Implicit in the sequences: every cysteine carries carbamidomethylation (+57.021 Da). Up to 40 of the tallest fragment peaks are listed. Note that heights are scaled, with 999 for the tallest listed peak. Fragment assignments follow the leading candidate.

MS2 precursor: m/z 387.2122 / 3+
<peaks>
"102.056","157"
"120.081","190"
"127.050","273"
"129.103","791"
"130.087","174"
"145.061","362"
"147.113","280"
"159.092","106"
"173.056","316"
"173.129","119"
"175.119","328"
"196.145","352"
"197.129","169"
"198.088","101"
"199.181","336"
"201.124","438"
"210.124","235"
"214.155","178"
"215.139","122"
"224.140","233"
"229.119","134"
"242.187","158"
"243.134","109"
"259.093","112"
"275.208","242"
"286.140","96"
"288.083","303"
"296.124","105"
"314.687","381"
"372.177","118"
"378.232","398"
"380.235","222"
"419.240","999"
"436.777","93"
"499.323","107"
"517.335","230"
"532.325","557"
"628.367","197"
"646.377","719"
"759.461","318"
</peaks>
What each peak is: 129.103 y1-H2O, 646.377 y5, 314.687 y5-H2O 2+, 145.061 a2, 759.461 y6, 173.056 b2, 288.083 b3, 147.113 y1, 275.208 y2, 517.335 y4, 380.235 y6 2+, 628.367 y5-H2O, 130.087 y1-NH3, 102.056 immonium E, 372.177 internal-IEE, 499.323 y4-H2O, 286.140 internal-GDL, 436.777 y7 2+
Best match: DGDLIEELKK (0.99)
PTMs: none
Intensity explained: 47%
Bond coverage: 7 of 9
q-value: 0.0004
Protein match: Glutaredoxin-related protein 5, mitochondrial (LOC116300867, A0A6P8IG27)
Residues: 126-135

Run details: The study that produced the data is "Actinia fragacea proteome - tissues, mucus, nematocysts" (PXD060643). Origin (species): Actinia fragacea. Conditions of this sample: extract: SDT buffer protein extract, trypsin digest. Protease: trypsin. Measured on Q Exactive HF (HCD).